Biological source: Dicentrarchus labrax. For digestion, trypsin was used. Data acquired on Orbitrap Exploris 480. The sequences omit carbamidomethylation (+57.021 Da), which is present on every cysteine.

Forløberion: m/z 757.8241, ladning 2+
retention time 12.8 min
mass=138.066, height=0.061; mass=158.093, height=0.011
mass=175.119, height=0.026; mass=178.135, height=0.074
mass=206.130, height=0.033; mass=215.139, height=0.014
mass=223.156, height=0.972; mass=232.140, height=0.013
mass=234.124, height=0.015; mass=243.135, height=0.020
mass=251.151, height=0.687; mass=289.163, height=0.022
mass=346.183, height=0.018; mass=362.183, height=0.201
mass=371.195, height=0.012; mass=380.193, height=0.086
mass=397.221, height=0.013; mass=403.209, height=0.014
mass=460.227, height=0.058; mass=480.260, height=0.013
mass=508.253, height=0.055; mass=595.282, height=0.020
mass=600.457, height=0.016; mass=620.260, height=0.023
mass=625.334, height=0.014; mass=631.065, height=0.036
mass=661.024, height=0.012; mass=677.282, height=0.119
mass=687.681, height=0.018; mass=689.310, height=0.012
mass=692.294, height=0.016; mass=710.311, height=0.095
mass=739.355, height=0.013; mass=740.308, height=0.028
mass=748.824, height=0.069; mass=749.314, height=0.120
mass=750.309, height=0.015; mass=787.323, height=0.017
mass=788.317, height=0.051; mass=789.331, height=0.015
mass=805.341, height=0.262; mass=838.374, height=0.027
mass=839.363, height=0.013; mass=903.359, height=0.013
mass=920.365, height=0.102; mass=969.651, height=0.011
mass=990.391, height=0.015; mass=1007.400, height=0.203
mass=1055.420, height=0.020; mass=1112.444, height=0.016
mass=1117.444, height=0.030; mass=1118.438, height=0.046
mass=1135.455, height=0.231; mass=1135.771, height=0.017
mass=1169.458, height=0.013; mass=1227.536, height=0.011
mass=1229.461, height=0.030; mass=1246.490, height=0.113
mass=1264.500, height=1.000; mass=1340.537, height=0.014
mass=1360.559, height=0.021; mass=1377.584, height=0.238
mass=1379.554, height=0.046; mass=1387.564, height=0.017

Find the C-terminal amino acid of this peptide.
It is arginine (R).

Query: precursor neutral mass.
In daltons, 1513.634, from (m/z − 1.00728) × 2.

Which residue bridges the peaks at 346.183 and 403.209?
Gap 57.026: glycine (G), residue mass 57.021.

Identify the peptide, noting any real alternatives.
HIEQSDQGCGGGGGR (0.99)

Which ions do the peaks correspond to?
1264.500 y13, 223.156 a2, 251.151 b2, 805.341 y9, 1377.584 y14, 1135.455 y12, 1007.400 y11, 362.183 b3-H2O, 749.314 precursor-NH3++, 677.282 y8, 1246.490 y13-H2O, 920.365 y10, 710.311 b6, 380.193 b3, 748.824 precursor-H2O++, 460.227 y6, 508.253 b4, 788.317 y9-NH3, 1118.438 y12-NH3, 1117.444 y12-H2O, 838.374 b7, 175.119 y1, 620.260 y7, 289.163 y3, 1360.559 y14-NH3, 243.135 internal IE, 595.282 b5, 1055.420 b9, 346.183 y4, 1112.444 b10, 692.294 b6-H2O, 215.139 internal IE-CO, 1340.537 b14, 403.209 y5, 232.140 y2, 480.260 a4, 1169.458 b11, 371.195 internal IEQ, 158.093 y1-NH3

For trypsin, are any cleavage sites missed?
No missed sites.